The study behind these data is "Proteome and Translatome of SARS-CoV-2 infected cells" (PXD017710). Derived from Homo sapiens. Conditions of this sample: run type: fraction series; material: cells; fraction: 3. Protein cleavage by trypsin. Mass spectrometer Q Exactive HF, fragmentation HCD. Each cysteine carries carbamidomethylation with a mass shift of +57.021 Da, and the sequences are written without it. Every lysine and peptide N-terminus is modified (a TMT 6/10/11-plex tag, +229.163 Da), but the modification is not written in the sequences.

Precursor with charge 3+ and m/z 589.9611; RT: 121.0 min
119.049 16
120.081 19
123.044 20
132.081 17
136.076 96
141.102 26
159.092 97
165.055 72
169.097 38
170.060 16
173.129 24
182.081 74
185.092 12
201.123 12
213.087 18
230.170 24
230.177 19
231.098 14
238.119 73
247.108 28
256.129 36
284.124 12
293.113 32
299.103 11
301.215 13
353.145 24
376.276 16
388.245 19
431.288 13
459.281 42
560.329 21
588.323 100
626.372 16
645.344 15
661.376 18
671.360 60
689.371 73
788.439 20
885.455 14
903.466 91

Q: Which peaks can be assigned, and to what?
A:
182.081  y1
388.245  b2
459.281  b3
588.323  b4
689.371  b5
788.439  b6
903.466  b7
293.113  y2-H2O
671.360  b5-H2O
885.455  b7-H2O
431.288  a3
560.329  a4
661.376  a5
141.102  PA-CO internal
169.097  PA internal
173.129  TV-CO internal
185.092  DP-CO internal
201.123  TV internal
213.087  DP internal
231.098  ET internal
238.119  PAS-H2O internal
256.129  PAS internal
284.124  DPA internal
136.076  imm. Y
159.092  imm. W
230.170  tag ion

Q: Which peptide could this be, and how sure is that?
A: ASAETVDPASLWEY
Est. probability: 99%

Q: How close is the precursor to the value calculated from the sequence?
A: Calculated m/z: 589.9595; error: +2.8 ppm.

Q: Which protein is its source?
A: Fascin (FSCN1, Q16658), residues 480 to 493.

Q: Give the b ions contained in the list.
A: b2, b3, b4, b5, b6 and b7.